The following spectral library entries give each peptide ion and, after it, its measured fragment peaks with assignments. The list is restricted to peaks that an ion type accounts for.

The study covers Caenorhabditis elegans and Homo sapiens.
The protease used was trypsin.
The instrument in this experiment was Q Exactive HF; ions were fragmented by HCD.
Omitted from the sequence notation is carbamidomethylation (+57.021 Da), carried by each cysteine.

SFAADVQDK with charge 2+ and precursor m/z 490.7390
72.081 31 imm(V)
84.081 27 imm(K-NH3)
101.071 22 imm(Q)
115.087 19 AA-CO internal
120.081 173 imm(F)
129.102 44 y1-H2O+
130.086 20 y1-NH3+
143.081 31 AA internal
147.113 52 y1+
187.107 21 DV-CO internal
191.117 22 FA-CO internal
207.113 999 a2+
215.101 18 DV internal
219.113 15 FA internal
228.134 18 VQ internal
235.108 223 b2+
244.092 26 QD internal
258.108 104 AAD internal
262.140 82 y2+
286.140 13 ADV internal
306.145 37 b3+
343.160 27 DVQ internal
357.176 42 AADV internal
372.187 59 y3-H2O+
373.171 86 y3-NH3+
390.199 54 y3+
604.297 62 y5+
675.333 88 y6+
746.369 209 y7+
Confidence: 0.99

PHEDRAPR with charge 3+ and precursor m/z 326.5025
70.066 999 imm(P)
84.045 59 imm(E-H2O)
88.040 23 imm(D)
102.056 52 imm(E)
110.072 563 imm(H)
112.087 82 imm(R-NH3)
129.113 18 imm(R)
158.092 31 y1-NH3+
175.119 156 y1+
207.125 39 a2+
217.109 19 b2-H2O+
235.119 126 b2+
239.114 58 HE-CO internal
240.098 21 b4++
241.644 22 y4-NH3++
249.098 36 HE-H2O internal
250.159 272 y4++
255.146 47 y2-NH3+
267.109 69 HE internal
272.172 93 y2+
294.151 260 y7+++
299.159 18 y5-NH3++
307.672 214 y5++
343.210 83 y3+
363.188 73 y6-H2O++
364.125 24 HED-H2O internal
372.194 323 y6++
382.135 37 HED internal
431.718 31 y7-H2O++
432.211 165 y7-NH3++
440.723 704 y7++
482.281 33 y4-NH3+
499.311 28 y4+
597.313 45 y5-NH3+
726.353 54 y6-NH3+
Confidence: 0.99

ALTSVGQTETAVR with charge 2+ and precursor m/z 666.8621
101.072 234 imm(Q)
102.056 102 imm(E)
112.087 43 imm(R-NH3)
129.103 207 VG-CO internal
143.118 49 AV-CO internal
157.097 44 VG internal
157.134 493 a2+
158.093 75 y1-NH3+
159.113 111 SV-CO internal
161.092 63 TS-CO internal
169.098 52 SV-H2O internal
171.077 117 TS-H2O internal
171.113 71 AV internal
175.119 508 y1+
185.129 510 b2+
186.088 106 GQ internal
187.109 108 SV internal
187.144 42 LT-CO internal
189.087 126 TS internal
197.129 50 LT-H2O internal
213.087 51 TE-H2O internal
215.140 70 LT internal
226.120 40 SVG-H2O internal
231.097 57 TE internal
244.132 42 SVG internal
268.166 70 b3-H2O+
286.177 118 b3+
355.198 156 b4-H2O+
446.275 114 y4+
454.265 38 b5-H2O+
575.316 78 y5+
676.363 200 y6+
804.417 145 y7+
843.428 48 y8-H2O+
844.422 103 y8-NH3+
861.444 999 y8+
960.510 221 y9+
1047.548 319 y10+
1148.589 203 y11+
Confidence: 0.99